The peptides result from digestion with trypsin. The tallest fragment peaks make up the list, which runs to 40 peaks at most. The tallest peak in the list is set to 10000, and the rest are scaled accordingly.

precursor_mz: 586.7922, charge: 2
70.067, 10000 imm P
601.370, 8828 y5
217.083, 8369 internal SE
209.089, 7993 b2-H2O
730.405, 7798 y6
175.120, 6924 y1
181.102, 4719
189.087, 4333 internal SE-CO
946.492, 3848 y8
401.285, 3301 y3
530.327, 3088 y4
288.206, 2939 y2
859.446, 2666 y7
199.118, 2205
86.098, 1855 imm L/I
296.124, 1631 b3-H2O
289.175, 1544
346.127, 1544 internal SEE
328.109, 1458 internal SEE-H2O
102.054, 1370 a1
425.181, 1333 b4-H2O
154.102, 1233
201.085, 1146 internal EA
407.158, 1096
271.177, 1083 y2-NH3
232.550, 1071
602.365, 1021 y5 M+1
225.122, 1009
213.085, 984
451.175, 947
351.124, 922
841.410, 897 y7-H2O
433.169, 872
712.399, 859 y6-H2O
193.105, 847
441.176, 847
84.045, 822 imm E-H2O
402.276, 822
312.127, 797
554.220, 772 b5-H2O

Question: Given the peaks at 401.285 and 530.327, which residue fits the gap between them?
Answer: Gap: 129.042 | Match: glutamate (E) | Residue mass: 129.043

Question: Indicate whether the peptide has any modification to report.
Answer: None to report.

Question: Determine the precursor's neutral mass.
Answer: M = (m/z − 1.00728) × 2 = 1171.570 Da.

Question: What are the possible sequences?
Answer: EPSEEAEIIR (prob. 0.99)

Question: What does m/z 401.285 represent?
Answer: m/z 401.285 is y3: the last 3 residues (IIR), charge 1+.

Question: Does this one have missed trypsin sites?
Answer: Missed cleavages: none.

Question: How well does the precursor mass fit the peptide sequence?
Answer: The expected m/z is 586.7933, making the error -1.9 ppm.